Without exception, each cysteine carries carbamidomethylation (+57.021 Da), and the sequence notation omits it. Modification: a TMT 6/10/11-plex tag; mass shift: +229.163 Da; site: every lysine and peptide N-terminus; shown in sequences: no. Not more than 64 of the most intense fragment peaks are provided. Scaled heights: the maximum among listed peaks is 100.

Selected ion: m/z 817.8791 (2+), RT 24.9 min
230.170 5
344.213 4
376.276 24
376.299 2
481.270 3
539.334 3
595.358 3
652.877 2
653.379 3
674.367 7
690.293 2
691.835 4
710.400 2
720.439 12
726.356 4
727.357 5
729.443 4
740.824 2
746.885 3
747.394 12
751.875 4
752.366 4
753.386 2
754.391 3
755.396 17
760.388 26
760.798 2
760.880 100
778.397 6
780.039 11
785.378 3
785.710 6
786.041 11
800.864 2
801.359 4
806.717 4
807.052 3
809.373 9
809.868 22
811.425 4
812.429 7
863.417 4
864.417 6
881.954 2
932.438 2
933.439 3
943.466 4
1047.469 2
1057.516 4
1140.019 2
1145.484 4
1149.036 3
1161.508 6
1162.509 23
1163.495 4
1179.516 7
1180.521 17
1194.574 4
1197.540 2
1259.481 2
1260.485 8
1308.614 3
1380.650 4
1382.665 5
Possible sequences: {"NHNMHS[+79.9663]NDK": 0.90}
Molecular formula: C58[13C]8H106N19[15N]2O23PS; Calculated mass: 1633.7438 Da; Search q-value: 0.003; Protein's organism: Plasmodium falciparum
Peak identities: whole tag at 230.170, b1 at 344.213, y1 at 376.276, b2 at 481.270, y4-H3PO4 at 674.367, b4 at 726.356, prec-NH3++ at 809.373, y5-H3PO4 at 811.425, b5 at 863.417, b6-H3PO4 at 932.438, b8-H3PO4 at 1161.508, b8 at 1259.481

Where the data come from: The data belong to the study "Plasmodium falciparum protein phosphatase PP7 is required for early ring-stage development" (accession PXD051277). The biological source of the sample is Plasmodium falciparum 3D7. Experimental condition: strain: 3D7 DiCre PP7-HA:loxP; material: schizonts (saponin-lysed parasite pellet); medium: RPMI 1640 with Albumax II in human erythrocytes; extract: SMOAC phosphopeptide enrichment, basic reversed-phase fractionation; tmt channels: vehicle (DMSO) vs rapamycin-induced PP7 disruption, 5 each; fraction: fraction 4. Proteins were digested with trypsin. Fragmentation by CID; spectra measured on Orbitrap Eclipse.